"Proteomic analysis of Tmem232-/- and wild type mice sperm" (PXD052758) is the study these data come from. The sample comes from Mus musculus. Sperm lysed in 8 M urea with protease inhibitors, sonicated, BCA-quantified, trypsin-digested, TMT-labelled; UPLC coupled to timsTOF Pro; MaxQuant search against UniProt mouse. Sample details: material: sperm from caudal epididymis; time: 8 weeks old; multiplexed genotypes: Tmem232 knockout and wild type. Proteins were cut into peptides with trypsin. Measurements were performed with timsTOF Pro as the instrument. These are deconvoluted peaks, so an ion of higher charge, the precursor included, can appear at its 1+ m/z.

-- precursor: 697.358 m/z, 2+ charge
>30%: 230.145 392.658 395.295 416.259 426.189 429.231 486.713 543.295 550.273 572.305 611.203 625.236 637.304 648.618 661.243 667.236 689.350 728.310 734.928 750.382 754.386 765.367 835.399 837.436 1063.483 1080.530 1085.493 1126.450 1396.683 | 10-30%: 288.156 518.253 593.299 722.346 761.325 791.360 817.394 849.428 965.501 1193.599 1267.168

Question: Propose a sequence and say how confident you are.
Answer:
1. SILDQSISPFMR (99%)

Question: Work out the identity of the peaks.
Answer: 288.16 [int SIS] | 429.23 [b4] | 550.27 [y4] | 637.30 [y5] | 750.38 [y6] | 837.44 [y7] | 965.50 [y8] | 1063.48 [y9-NH3] | 1080.53 [y9] | 1193.60 [y10]

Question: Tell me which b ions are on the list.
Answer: b4.

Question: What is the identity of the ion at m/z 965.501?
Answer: You are looking at y8 at m/z 965.501, which corresponds to the last 8 residues (QSISPFMR), charge 1+.

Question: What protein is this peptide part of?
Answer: Sulfotransferase 1C2 (Sult1c2, Q9D939), residues 247 to 258.

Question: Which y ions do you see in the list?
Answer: y4, y5, y6, y7, y8, y9 and y10.